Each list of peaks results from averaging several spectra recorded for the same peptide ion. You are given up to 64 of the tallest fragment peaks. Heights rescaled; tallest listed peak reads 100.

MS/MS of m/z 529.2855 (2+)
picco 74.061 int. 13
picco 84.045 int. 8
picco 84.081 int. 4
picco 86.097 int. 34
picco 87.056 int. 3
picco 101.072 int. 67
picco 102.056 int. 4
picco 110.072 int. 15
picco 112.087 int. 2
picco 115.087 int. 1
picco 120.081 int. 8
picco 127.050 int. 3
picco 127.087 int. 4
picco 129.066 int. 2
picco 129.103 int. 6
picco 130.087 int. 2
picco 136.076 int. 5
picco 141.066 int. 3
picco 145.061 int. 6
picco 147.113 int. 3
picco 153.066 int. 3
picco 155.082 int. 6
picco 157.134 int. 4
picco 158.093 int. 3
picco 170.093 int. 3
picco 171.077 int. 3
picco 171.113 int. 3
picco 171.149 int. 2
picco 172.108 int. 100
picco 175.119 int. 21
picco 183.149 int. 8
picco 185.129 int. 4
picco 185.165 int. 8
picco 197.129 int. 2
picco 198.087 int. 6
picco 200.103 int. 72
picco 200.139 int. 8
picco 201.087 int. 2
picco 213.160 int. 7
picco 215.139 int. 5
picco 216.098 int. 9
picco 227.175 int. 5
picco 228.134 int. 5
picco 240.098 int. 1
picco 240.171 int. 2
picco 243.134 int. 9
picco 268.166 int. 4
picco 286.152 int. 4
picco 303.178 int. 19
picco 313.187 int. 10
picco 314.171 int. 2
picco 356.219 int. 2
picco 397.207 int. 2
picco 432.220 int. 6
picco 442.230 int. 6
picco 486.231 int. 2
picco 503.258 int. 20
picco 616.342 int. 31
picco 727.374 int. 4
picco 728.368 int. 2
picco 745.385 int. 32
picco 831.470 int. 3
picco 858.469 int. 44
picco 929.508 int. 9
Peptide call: [Carbamidomethyl]-AALELAEQR (0.99)
Mods: carbamidomethylation on the N-terminus; Formula: C44H76N14O16; Explained intensity: 76%; Bonds covered: 8 of 8; Protein match: Small ribosomal subunit protein uS4 (rpsD, P0A7V8); Residues: 157-165; Protein's organism: Escherichia coli
Matched peaks: 172.108 a2, 200.103 b2, 101.072 a1, 858.469 y7, 86.097 imm. L/I, 745.385 y6, 616.342 y5, 175.119 y1, 503.258 y4, 303.178 y2, 313.187 b3, 243.134 LE internal, 929.508 y8, 84.045 imm. E-H2O, 432.220 y3, 442.230 b4, 215.139 LE-CO internal, 102.056 imm. E, 727.374 y6-H2O, 157.134 AL-CO internal, 286.152 y2-NH3, 185.129 AL internal, 158.093 y1-NH3, 356.219 LEL internal, 129.066 b1, 314.171 ALE internal, 201.087 AE internal, 728.368 y6-H2O iso1, 112.087 imm. R-NH3, 486.231 y4-NH3

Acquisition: The sample derives from Escherichia coli. The peptide ions were fragmented by HCD.